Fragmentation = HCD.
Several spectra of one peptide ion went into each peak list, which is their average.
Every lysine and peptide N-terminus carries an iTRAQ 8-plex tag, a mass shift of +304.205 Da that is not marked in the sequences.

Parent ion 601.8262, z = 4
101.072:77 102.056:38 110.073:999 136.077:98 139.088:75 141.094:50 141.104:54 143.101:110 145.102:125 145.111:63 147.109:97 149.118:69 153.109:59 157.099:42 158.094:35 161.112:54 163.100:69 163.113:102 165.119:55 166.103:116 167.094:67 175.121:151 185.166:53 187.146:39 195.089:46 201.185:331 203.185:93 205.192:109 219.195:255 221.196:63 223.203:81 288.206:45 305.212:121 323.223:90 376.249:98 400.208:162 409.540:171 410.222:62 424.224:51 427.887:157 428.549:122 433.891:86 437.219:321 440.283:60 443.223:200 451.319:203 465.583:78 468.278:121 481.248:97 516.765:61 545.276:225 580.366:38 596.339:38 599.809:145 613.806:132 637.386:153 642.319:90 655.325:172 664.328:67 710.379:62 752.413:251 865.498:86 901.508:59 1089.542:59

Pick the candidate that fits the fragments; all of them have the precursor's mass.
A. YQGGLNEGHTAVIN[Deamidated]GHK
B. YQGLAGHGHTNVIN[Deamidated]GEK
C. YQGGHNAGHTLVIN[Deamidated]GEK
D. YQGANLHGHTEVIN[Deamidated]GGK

YQGGHNAGHTLVIN[Deamidated]GEK, listed as C.

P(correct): 99%
Fragment ions:
m/z 110.073: imm(H)
m/z 752.413: y4
m/z 545.276: b8++
m/z 451.319: y1
m/z 443.223: b10+++
m/z 655.325: b10-H2O++
m/z 409.540: b9+++
m/z 637.386: y3
m/z 613.806: b9++
m/z 305.212: tag ion
m/z 468.278: b1
m/z 136.077: imm(Y)
m/z 481.248: b6++
m/z 865.498: y5
m/z 101.072: imm(Q)
m/z 664.328: b10++
m/z 167.094: internal GH-CO
m/z 710.379: b4
m/z 516.765: b7++
m/z 440.283: a1
m/z 1089.542: b8
m/z 424.224: b5++
m/z 195.089: internal GH
m/z 102.056: imm(E)
m/z 596.339: b2
m/z 580.366: y2